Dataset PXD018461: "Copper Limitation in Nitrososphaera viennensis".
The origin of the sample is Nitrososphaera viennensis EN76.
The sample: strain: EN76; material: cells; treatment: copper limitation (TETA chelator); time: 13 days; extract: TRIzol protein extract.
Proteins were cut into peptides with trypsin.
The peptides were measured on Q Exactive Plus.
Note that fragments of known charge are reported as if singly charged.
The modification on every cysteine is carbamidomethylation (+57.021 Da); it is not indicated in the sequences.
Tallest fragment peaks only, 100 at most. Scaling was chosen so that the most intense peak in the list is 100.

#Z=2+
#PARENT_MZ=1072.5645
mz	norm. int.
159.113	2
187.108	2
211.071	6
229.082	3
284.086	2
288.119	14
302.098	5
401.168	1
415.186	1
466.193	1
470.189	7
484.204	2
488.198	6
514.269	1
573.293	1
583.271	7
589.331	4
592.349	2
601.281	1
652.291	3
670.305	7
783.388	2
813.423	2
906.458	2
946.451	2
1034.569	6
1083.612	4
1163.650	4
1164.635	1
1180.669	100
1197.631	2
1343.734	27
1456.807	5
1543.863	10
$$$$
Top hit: SVEGDLSLYPPANIVNAEKK (probable)
Mods: none; Theoretical neutral mass: 2143.1161 Da; Intensity explained: 82%; Cleavages seen: 8 of 19; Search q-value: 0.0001; Taxon: Nitrososphaera viennensis
Ions assigned: [(159.113, "a(2)"), (187.108, "b(2)"), (284.086, "internal EGD-H2O"), (302.098, "internal EGD"), (401.168, "internal VEGD"), (470.189, "b(5)-H2O"), (488.198, "b(5)"), (583.271, "b(6)-H2O"), (589.331, "y(5)"), (592.349, "internal PPANIV"), (601.281, "b(6)"), (670.305, "b(7)-H2O"), (783.388, "b(8)-H2O"), (946.451, "b(9)-H2O"), (1083.612, "y(10)"), (1163.650, "y(11)-NH3"), (1180.669, "y(11)"), (1343.734, "y(12)"), (1456.807, "y(13)"), (1543.863, "y(14)")]